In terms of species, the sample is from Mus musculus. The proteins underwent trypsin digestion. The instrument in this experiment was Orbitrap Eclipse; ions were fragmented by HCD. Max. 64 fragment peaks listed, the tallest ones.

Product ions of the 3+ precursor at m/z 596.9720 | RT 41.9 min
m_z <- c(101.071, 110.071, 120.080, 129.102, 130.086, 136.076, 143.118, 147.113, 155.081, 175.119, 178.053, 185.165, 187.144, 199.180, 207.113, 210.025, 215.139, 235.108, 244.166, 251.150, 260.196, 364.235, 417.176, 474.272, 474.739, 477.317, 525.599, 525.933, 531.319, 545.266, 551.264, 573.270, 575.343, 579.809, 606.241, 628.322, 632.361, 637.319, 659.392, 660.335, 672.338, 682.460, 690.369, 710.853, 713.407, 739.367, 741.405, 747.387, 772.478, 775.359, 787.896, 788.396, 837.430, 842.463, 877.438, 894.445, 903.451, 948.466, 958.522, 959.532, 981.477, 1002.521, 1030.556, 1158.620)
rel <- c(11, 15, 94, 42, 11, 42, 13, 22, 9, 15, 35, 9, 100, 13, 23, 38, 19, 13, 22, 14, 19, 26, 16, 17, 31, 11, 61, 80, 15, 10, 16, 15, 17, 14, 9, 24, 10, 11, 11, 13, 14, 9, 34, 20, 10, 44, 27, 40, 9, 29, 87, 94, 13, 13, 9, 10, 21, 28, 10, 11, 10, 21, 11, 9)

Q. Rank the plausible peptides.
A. TIPGFDGVVKDADEAVR (fairly high, 90%)

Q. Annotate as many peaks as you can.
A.
m/z 175.119: y1
m/z 474.272: y4
m/z 660.335: y6
m/z 775.359: y7
m/z 903.451: y8
m/z 1002.521: y9
m/z 1158.620: y11
m/z 579.809: y11++
m/z 637.319: y12++
m/z 710.853: y13++
m/z 739.367: y14++
m/z 787.896: y15++
m/z 525.599: y15+++
m/z 215.139: b2
m/z 628.322: y12-H2O++
m/z 187.144: a2
m/z 417.176: internal PGFD
m/z 573.270: internal PGFDGV
m/z 120.080: immonium F
m/z 525.933: y15+++ isotope
m/z 788.396: y15++ isotope